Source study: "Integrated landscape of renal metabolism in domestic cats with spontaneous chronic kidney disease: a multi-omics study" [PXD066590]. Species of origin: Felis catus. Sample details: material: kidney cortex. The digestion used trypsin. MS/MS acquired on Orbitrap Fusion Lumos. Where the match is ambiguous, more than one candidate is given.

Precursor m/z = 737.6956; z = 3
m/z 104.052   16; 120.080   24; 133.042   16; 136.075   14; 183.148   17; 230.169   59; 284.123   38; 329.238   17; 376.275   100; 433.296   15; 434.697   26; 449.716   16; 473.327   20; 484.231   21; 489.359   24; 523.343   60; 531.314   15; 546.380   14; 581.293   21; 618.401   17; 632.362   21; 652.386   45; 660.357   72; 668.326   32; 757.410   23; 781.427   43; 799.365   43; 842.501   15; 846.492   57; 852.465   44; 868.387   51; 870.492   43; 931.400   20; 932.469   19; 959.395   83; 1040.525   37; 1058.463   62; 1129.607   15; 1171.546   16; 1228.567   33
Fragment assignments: 376.275 = y1; 523.343 = y2; 652.386 = y3; 781.427 = y4; 852.465 = y5; 1040.525 = y7; 581.293 = b3; 668.326 = b4; 799.365 = b5; 959.395 = b6; 1058.463 = b7; 1171.546 = b8; 1228.567 = b9; 931.400 = a6; 104.052 = Imm-M; 120.080 = Imm-F; 133.042 = Imm-C(cam); 136.075 = Imm-Y; 230.169 = whole tag
Suggested sequence: (tmt)-YGMSMC(cam)VLGMAEEFK(tmt) [99%]
Mods: a TMT 6/10/11-plex tag on the N-terminus, carbamidomethylation on C6 and a TMT 6/10/11-plex tag on K15 | Elemental formula: C91[13C]8H157N19[15N]2O27S4 | Theoretical neutral mass: 2210.0650 Da | Share of listed intensity explained: 58% | Cleavages seen: 12 of 14 | Organism: Felis catus | Residues whose order the peaks leave open: Y1-M3